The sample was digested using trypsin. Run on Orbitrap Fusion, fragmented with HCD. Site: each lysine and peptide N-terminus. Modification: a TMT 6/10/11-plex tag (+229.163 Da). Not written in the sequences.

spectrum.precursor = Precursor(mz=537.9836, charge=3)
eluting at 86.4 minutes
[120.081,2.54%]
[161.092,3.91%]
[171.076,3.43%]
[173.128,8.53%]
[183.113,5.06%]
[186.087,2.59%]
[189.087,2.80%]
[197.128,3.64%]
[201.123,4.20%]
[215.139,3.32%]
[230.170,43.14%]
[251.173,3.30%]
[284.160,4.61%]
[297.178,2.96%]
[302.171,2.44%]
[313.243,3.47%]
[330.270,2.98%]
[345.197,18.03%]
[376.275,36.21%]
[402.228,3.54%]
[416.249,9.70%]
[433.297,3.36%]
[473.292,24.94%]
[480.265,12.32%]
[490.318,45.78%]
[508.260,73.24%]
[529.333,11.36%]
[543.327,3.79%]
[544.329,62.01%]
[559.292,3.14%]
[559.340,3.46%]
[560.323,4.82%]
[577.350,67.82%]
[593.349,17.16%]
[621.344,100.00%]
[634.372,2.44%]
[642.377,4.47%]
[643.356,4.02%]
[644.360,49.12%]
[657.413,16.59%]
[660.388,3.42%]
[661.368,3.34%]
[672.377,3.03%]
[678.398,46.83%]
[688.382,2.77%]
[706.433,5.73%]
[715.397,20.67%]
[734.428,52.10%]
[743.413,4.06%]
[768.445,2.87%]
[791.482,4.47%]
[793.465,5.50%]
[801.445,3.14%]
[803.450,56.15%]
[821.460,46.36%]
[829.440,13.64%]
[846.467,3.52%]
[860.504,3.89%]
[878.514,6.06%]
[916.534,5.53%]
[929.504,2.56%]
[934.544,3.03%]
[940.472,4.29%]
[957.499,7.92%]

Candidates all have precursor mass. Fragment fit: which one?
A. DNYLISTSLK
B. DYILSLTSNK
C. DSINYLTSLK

It is B, DYILSLTSNK.

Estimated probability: 0.99
Ions assigned:
376.275 → y1
490.318 → y2
577.350 → y3
678.398 → y4
791.482 → y5
878.514 → y6
634.372 → y9++
345.197 → b1
508.260 → b2
621.344 → b3
734.428 → b4
821.460 → b5
934.544 → b6
473.292 → y2-NH3
559.340 → y3-H2O
560.323 → y3-NH3
660.388 → y4-H2O
661.368 → y4-NH3
860.504 → y6-H2O
544.329 → y8-NH3++
803.450 → b5-H2O
916.534 → b6-H2O
480.265 → a2
593.349 → a3
706.433 → a4
793.465 → a5
161.092 → TS-CO internal
171.076 → TS-H2O internal
173.128 → LS-CO internal
183.113 → LS-H2O internal
189.087 → TS internal
197.128 → LT-H2O internal
201.123 → LS internal
215.139 → LT internal
284.160 → SLT-H2O internal
302.171 → SLT internal
230.170 → intact tag